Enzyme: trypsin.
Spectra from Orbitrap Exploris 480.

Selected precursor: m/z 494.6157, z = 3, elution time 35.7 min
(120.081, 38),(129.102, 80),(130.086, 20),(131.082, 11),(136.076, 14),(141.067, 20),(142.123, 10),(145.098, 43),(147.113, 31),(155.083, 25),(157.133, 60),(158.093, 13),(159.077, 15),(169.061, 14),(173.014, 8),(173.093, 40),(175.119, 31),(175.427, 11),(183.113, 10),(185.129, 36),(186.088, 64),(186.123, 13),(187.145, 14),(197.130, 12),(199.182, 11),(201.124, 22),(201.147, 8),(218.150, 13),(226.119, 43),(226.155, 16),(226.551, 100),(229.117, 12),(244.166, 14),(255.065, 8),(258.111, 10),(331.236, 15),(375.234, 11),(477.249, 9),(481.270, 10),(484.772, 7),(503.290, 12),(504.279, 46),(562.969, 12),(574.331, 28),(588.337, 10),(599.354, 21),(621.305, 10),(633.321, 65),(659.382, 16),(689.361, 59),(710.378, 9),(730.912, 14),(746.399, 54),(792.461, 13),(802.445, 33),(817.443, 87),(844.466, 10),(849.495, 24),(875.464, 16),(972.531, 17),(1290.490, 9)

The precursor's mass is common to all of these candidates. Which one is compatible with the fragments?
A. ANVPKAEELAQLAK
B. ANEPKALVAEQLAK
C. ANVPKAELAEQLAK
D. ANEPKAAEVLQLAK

ANVPKAELAEQLAK, listed as C. Matched b and y ions: 7 for A, 6 for B, 9 for C and 4 for D.

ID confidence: very high, 99%
Peak assignments:
* 147.113 = y1
* 218.150 = y2
* 331.236 = y3
* 588.337 = y5
* 659.382 = y6
* 972.531 = y9
* 599.354 = y11++
* 186.088 = b2
* 710.378 = b7
* 129.102 = y1-H2O
* 130.086 = y1-NH3
* 201.124 = y2-NH3
* 169.061 = b2-NH3
* 158.093 = a2
Likely co-fragmented peptide: ALIDAQVTR (2+), giving y1 175.119, b2 185.129, y3 375.234, y5 574.331, y6 689.361, y7 802.445